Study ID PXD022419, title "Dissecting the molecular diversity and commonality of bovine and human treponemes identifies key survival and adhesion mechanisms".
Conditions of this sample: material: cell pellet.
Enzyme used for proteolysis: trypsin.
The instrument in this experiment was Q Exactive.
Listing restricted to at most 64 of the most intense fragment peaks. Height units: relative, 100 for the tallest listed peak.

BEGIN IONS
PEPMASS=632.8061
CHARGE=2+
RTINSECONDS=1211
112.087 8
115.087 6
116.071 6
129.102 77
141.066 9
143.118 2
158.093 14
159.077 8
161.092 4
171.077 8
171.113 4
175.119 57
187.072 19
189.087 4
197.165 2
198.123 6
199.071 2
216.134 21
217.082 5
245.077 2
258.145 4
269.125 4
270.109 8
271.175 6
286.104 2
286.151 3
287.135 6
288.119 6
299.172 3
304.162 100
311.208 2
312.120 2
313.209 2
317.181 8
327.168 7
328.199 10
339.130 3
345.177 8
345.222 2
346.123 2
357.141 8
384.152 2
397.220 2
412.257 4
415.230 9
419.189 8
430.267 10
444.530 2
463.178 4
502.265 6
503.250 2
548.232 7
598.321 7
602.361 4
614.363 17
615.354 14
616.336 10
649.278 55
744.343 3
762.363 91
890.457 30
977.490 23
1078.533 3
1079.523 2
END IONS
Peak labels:
mz,ion
112.087,immonium R-NH3
158.093,y(1)-NH3
159.077,a(2)
161.092,int TS-CO
171.077,int TS-H2O
175.119,y(1)
187.072,b(2)
189.087,int TS
198.123,int SK-H2O
199.071,int DT-H2O
216.134,int SK
217.082,int DT
245.077,int ED
270.109,b(3)-H2O
286.151,y(2)-H2O
287.135,y(2)-NH3
288.119,b(3)
299.172,int TSK-H2O
304.162,y(2)
317.181,int TSK
346.123,int TED
357.141,b(4)-H2O
419.189,y(3)
430.267,int TSKL
503.250,b(5)
548.232,y(4)
598.321,b(6)-H2O
616.336,b(6)
649.278,y(5)
762.363,y(6)
890.457,y(7)
977.490,y(8)
1078.533,y(9)
Peptide matches:
1. ADTSKLTEDER | 0.99
Molecular formula: C50H85N15O23 | Precursor mass error: +2.7 ppm | Cleavages seen: 9 of 10 | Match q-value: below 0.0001 | Order not shown by the fragments: A1-D2